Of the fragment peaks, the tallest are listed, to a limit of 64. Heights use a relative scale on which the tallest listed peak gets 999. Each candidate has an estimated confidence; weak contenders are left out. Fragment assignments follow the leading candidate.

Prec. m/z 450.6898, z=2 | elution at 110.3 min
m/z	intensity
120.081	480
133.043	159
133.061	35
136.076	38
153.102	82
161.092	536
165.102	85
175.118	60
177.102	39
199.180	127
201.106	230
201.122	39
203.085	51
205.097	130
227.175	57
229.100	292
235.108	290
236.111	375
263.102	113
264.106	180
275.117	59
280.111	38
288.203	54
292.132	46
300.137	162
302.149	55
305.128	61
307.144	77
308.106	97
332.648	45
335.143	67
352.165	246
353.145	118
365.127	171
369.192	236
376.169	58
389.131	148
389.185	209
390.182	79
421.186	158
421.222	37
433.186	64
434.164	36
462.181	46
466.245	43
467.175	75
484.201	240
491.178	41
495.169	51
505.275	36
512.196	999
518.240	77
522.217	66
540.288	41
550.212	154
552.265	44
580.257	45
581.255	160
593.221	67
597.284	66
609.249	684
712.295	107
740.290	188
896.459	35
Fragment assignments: 161.092 y2+, 292.132 y3+, 389.185 y4+, 205.097 b2+, 352.165 b3+, 512.196 b4+, 609.249 b5+, 740.290 b6+, 177.102 a2+, 484.201 a4+, 581.255 a5+, 712.295 a6+, 300.137 int. PMA, 365.127 int. GFC[Carbamidomethyl], 389.131 int. C[Carbamidomethyl]PM, 462.181 int. GFC[Carbamidomethyl]P, 120.081 immonium F, 133.043 immonium C(cam)
Peptide call: FGFC[Carbamidomethyl]PMAA, good, 95%
Modified residues: carbamidomethylation on C4 | Calculated monoisotopic mass: 899.3670 Da | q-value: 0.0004 | Source protein: Fibronectin (FN1, P02751) | Specificity: one end was not made by the enzyme

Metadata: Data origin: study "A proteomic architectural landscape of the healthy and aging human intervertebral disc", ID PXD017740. Material from Homo sapiens was analysed. Sample details: material: intervertebral disc; extract: 4M guanidine hydrochloride extract, tryptic peptides; fraction: high pH reversed-phase fraction 2. For digestion, trypsin was used. Spectra were acquired by HCD fragmentation; the instrument was Orbitrap Fusion Lumos.